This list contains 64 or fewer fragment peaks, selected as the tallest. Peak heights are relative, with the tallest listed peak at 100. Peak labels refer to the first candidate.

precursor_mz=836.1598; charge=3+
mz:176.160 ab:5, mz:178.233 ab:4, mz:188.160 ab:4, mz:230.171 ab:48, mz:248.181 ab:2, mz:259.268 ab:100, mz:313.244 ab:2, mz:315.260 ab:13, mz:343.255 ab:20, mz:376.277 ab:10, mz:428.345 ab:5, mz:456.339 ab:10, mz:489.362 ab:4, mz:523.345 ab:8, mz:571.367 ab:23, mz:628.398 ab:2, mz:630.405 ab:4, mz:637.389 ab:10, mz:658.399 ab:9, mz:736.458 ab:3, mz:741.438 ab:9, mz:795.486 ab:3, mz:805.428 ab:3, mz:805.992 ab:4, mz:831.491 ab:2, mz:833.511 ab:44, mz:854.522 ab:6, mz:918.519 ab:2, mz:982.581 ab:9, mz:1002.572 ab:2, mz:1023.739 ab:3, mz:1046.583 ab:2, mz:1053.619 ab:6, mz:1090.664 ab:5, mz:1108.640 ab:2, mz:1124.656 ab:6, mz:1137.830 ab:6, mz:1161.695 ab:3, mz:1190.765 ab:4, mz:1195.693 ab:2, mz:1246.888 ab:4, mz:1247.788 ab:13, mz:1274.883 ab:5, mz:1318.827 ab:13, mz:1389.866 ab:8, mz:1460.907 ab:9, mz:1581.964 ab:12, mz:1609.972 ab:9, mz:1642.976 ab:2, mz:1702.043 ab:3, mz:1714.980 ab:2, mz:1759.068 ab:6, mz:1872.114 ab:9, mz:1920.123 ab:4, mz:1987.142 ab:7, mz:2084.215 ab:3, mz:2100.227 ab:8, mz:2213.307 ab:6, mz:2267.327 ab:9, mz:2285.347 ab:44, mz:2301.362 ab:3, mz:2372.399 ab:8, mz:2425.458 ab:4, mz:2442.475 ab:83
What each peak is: 376.277 = y1, 523.345 = y2, 637.389 = y3, 736.458 = y4, 833.511 = y5, 1190.765 = y6, 1247.788 = y7, 1318.827 = y8, 1389.866 = y9, 1460.907 = y10, 1702.043 = y12, 343.255 = b1, 456.339 = b2, 571.367 = b3, 658.399 = b4, 805.428 = b5, 918.519 = b6, 1046.583 = b7, 1872.114 = y14-CH4SO, 1987.142 = y15-CH4SO, 2100.227 = y16-CH4SO, 741.438 = b5-CH4SO, 854.522 = b6-CH4SO, 982.581 = b7-CH4SO, 1053.619 = b8-CH4SO, 1124.656 = b9-CH4SO, 1195.693 = b10-CH4SO, 1609.972 = b12-CH4SO, 315.260 = a1, 428.345 = a2, 630.405 = a4, 230.171 = cleaved tag
Interpretation: (tmt)-IIN(deam)SM(ox)LQAAAGK(tmt)PVNFK(tmt)
Estimated confidence: near certain
PTMs: a TMT 6/10/11-plex tag on the N-terminus, deamidation on N3, oxidation on M5, a TMT 6/10/11-plex tag on K12 and a TMT 6/10/11-plex tag on K17; Chemical formula: C105[13C]12H195N24[15N]3O30S; Theoretical neutral mass: 2505.4598 Da; Precursor neutral mass: 2505.458 Da

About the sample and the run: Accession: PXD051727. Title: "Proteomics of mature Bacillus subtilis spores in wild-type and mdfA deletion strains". Taxon: Bacillus subtilis PY79. Recorded for this sample: strain: PY79; material: mature spores; extract: high pH reversed-phase peptide fraction; fraction: 7. The proteins were cleaved with trypsin. The instrument in this experiment was Orbitrap Fusion.